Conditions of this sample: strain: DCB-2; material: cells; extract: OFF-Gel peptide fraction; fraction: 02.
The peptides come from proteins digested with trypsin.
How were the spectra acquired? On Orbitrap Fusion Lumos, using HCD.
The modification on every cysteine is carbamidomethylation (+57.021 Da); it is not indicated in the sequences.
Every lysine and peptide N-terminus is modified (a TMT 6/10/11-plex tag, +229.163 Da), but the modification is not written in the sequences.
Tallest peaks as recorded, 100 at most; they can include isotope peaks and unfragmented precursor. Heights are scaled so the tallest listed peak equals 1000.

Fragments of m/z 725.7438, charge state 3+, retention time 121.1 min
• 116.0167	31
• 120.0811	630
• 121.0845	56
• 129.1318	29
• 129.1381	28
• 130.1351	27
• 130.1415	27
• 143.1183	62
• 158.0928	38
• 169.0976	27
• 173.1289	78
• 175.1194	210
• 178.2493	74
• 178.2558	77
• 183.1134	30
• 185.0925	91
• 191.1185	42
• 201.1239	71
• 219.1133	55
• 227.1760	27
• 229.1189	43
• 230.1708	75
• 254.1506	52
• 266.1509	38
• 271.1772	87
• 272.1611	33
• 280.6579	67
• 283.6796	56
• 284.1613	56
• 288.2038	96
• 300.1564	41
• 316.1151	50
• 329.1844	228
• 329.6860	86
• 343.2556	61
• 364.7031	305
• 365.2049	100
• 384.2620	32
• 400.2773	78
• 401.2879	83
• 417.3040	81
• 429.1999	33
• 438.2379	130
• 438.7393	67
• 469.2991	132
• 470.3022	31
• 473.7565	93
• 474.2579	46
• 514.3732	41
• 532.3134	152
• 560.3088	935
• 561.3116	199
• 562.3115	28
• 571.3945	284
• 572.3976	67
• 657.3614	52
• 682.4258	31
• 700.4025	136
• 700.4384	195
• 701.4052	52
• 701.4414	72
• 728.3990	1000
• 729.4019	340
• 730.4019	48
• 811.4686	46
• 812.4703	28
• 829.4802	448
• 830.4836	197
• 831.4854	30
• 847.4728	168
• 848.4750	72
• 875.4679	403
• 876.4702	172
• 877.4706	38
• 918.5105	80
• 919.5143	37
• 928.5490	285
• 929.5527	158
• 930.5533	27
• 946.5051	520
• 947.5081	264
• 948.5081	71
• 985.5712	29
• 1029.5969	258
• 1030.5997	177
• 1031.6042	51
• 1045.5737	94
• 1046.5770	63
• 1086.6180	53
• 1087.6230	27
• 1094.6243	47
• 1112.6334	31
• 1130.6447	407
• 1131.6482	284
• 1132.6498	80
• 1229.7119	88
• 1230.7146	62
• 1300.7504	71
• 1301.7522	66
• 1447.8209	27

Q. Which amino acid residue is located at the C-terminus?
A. Arginine, symbol R.

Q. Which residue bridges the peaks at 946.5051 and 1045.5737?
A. The gap comes to 99.0686. The residue that fits is valine (V), residue mass 99.0684.

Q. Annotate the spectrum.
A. y1 175.1194; y2 288.2038; y3 401.2879; y4 514.3732; y5 571.3945; y6 700.4384; y7 829.4802; y8 928.5490; y9 1029.5969; y10 1130.6447; y11 1229.7119; y12 1300.7504; y13 1447.8209; b1 343.2556; b2 400.2773; b3 560.3088; b4 657.3614; b5 728.3990; b6 875.4679; b7 946.5051; b8 1045.5737; y1-NH3 158.0928; y2-NH3 271.1772; y3-NH3 384.2620; y6-H2O 682.4258; y7-H2O 811.4686; y10-H2O 1112.6334; a3 532.3134; a5 700.4025; a6 847.4728; a7 918.5105; int(PA) 169.0976; int(VT-CO) 173.1289; int(VT-H2O) 183.1134; int(AF-CO) 191.1185; int(VT) 201.1239; int(AF) 219.1133; int(LI) 227.1760; int(VE) 229.1189; int(AVT-H2O) 254.1506; int(AVT) 272.1611; int(EGL) 300.1564; int(EEG) 316.1151; int(EEGL) 429.1999; immonium F 120.0811; tag ion 230.1708; reporter 129.1318; reporter 129.1381; reporter 130.1351; reporter 130.1415; immonium F iso1 121.0845; b3 iso1 561.3116; b3 iso2 562.3115; y5 iso1 572.3976; a5 iso1 701.4052; y6 iso1 701.4414; b5 iso1 729.4019; b5 iso2 730.4019; y7-H2O iso1 812.4703; y7 iso1 830.4836; y7 iso2 831.4854; a6 iso1 848.4750; b6 iso1 876.4702; b6 iso2 877.4706; a7 iso1 919.5143; y8 iso1 929.5527; y8 iso2 930.5533; b7 iso1 947.5081; b7 iso2 948.5081; y9 iso1 1030.5997; y9 iso2 1031.6042; b8 iso1 1046.5770; y10 iso1 1131.6482; y10 iso2 1132.6498; y11 iso1 1230.7146; y12 iso1 1301.7522

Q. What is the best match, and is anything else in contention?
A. LGCPAFAVTTVEEGLILR
Match confidence: high